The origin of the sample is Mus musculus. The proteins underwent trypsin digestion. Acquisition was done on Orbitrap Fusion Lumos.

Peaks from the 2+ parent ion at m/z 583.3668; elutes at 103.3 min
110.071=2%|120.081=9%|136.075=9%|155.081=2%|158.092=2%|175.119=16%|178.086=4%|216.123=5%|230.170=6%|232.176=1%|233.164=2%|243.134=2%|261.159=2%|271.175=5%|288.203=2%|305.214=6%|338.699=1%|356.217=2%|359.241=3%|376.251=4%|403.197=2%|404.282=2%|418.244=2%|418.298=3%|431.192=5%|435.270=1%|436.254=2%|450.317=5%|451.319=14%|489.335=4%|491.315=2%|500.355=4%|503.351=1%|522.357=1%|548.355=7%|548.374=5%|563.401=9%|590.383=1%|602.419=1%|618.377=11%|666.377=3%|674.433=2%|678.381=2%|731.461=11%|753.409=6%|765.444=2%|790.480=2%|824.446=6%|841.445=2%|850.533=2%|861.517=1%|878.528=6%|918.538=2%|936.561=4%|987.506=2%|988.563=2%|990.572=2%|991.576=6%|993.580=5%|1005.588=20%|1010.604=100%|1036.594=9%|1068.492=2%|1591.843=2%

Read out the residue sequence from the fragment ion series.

Since the precursor at m/z 583.3668 has charge 2+, its neutral mass is 1164.719 Da.

In the y series, reading runs from the C-terminus and begins at water plus a proton (19.018):
y1 175.119: +156.101 = R
y2 288.203: +113.084 = L/I
y3 435.270: +147.067 = F
y4 548.355: +113.085 = L/I
y6 790.480: +242.125 = a gap that could be E + L/I
From: last y ion; to: whole peptide (MH+); difference: 375.25 = A with the terminal +304.21

b ladder as read from the N-terminus, with a proton (1.007) as the base:
b1 376.251: +375.244 = A with the terminal +304.21
b2 489.335: +113.084 = L/I
b3 618.377: +129.042 = E
b4 731.461: +113.084 = L/I
b5 878.528: +147.067 = F
Delta mass, final b ion to full peptide (MH+ minus water): 269.19 = a gap that could be L/I + R

Peptide: (+304.21)-AIELFIR | calculated mass: 1164.719 Da. Caveat: nothing in these steps tells L from I.

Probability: 99%
Explained peaks: 120.081 [F immonium] | 158.092 [y1-NH3] | 175.119 [y1] | 271.175 [y2-NH3] | 288.203 [y2] | 305.214 [cleaved tag] | 356.217 [int IEL] | 376.251 [b1] | 418.244 [y3-NH3] | 435.270 [y3] | 489.335 [b2] | 548.355 [y4] | 590.383 [a3] | 618.377 [b3] | 731.461 [b4] | 790.480 [y6] | 850.533 [a5] | 878.528 [b5]